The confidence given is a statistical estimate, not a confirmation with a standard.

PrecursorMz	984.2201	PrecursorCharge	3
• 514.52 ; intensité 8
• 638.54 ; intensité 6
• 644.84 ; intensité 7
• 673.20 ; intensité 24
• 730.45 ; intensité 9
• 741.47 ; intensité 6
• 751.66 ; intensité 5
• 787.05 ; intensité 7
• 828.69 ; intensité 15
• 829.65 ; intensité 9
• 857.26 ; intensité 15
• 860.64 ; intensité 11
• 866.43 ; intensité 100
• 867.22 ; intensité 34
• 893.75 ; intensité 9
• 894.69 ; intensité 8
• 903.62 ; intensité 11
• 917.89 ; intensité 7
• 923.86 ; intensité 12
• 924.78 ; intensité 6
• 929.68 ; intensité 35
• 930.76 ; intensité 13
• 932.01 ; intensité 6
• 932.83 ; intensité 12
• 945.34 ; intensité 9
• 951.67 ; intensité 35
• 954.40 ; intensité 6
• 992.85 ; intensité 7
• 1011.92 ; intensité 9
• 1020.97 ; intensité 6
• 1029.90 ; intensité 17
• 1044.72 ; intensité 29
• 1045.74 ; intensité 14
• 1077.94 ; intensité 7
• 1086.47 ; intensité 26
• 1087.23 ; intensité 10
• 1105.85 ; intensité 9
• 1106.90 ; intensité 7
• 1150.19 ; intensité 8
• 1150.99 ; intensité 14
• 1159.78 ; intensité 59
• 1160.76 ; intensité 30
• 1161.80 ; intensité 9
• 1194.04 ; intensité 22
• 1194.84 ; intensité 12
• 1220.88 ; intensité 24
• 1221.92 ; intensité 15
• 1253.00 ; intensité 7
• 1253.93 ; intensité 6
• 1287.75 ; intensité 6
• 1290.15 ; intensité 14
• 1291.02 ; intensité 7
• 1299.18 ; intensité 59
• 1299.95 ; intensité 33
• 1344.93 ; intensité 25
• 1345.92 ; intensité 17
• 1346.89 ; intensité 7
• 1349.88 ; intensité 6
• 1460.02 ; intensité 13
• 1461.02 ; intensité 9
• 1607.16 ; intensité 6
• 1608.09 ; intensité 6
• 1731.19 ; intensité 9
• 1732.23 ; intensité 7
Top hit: VGPTPLSKLVIDGTLDGKDDTSNILILR
Probability correct: 99%
Formula: C130H224N34O43; Precursor mass error: -0.1 ppm; Share of listed intensity explained: 73%; Observed mass: 2949.638 Da
Peak annotations:
y4: 514.52
y12^2+: 673.20
y13^2+: 730.45
y14^2+: 787.05
y7: 828.69
y7 isotope: 829.65
y16-H2O^2+: 857.26
y16^2+ or y24^3+: 866.43
b9: 893.75
y17^2+: 923.86
y8: 929.68
y8 isotope: 930.76
b19-H2O^2+ or y27-H2O^3+: 945.34
y27^3+: 951.67
b19^2+: 954.40
b10: 992.85
b20^2+: 1011.92
y19^2+: 1029.90
y9: 1044.72
y9 isotope: 1045.74
y20^2+: 1086.47
b11 or b22^2+: 1105.85
y21^2+: 1150.19
y10: 1159.78
y10 isotope: 1160.76
y22^2+: 1194.04
b12: 1220.88
b12 isotope: 1221.92
y11: 1287.75
y24^2+: 1299.18
y12: 1344.93
y12 isotope: 1345.92
y13: 1460.02
y13 isotope: 1461.02
b16: 1607.16
b16 isotope: 1608.09
y16: 1731.19
y16 isotope: 1732.23

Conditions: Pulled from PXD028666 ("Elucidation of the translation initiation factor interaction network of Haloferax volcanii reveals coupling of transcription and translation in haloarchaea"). The biological material was derived from Haloferax volcanii. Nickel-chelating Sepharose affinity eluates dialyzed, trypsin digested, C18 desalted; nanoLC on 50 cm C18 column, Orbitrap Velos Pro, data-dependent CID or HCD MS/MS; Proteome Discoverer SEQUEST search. Sample conditions: material: cytoplasmic extract, nickel affinity eluate; extract: His6-tag co-affinity isolation, tryptic digest. Digest: trypsin. Spectra from LTQ Orbitrap Velos, fragmentation method CID. Fragments were measured at unit resolution, so match them within 0.5 m/z.